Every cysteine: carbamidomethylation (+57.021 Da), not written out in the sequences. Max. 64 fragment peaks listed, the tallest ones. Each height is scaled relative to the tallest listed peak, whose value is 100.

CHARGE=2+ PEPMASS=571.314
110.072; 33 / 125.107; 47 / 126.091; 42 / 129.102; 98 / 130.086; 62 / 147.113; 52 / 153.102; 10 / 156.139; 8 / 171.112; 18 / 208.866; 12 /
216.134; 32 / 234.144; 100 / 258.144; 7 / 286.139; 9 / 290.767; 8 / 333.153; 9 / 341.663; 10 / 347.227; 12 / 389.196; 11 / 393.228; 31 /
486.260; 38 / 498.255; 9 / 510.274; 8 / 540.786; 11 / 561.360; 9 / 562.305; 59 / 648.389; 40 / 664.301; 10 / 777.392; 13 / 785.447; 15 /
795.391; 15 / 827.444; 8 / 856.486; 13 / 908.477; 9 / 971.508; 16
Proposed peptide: [Acetyl]-KDAHSTLLSK
Est. probability: 0.90
Modified residues: acetylation on the N-terminus
Share of listed intensity explained: 82%
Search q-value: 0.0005
Protein match: Protein NipSnap homolog 1 (NIPSNAP1, Q9BPW8)
Protein's organism: Homo sapiens
Observed mass: 1140.613 Da
Fragment assignments:
- y2, 234.144
- y1-H2O, 129.102
- y1-NH3, 130.086
- p-H2O²⁺, 562.305
- y1, 147.113
- y6, 648.389
- y9²⁺, 486.260
- imm. H, 110.072
- y2-H2O, 216.134
- y7²⁺, 393.228
- b1, 171.112
- y9, 971.508
- y7, 785.447
- b7, 795.391
- b7-H2O, 777.392
- y8, 856.486
- y3, 347.227
- b7-H2O²⁺, 389.196
- b6-H2O, 664.301
- b6²⁺, 341.663
- b2, 286.139
- b9²⁺, 498.255
- y5, 561.360
- b8, 908.477
- a2, 258.144

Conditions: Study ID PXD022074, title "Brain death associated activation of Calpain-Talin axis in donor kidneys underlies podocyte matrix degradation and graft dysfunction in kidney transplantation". The material is from Homo sapiens. Experimental condition: run type: fraction series; material: kidney cortex biopsy, pooled; fraction: gel slice 18. Protease used: trypsin. MS instrument: Q Exactive HF.